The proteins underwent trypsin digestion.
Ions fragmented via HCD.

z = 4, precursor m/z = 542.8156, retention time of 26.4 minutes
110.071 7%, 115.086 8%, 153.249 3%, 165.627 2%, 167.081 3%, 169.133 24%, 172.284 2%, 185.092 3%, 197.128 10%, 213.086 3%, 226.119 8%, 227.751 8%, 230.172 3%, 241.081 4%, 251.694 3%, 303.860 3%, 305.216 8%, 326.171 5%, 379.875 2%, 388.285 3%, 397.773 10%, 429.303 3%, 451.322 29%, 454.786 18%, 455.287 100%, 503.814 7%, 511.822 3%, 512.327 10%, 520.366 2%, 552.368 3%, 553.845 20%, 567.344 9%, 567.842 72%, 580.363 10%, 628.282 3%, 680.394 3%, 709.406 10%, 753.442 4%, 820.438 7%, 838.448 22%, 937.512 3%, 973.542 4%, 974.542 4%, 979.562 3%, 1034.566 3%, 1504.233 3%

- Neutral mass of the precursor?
  Taking the proton mass 1.00728 off the m/z and then multiplying by 4 gives 2167.233 Da.

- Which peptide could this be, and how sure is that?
  (+304.21)-GK(+304.21)DPQPVEEEK(+304.21) (prob. 99%)

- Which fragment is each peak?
  y1 at 451.32 | y2 at 580.36 | y3 at 709.41 | y4 at 838.45 | y5 at 937.51 | y6 at 1034.57 | b2(2+) at 397.77 | b3(2+) at 455.29 | b4(2+) at 503.81 | b5(2+) at 567.84 | y4-H2O at 820.44 | internal-PV-CO at 169.13 | internal-DP-CO at 185.09 | internal-PV at 197.13 | internal-DP at 213.09 | internal-PQ at 226.12 | internal-PVE at 326.17 | whole tag at 305.22

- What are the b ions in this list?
  b2, b3, b4 and b5.

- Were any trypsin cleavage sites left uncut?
  1 left uncut: after K2.

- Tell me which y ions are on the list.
  y1, y2, y3, y4, y5 and y6.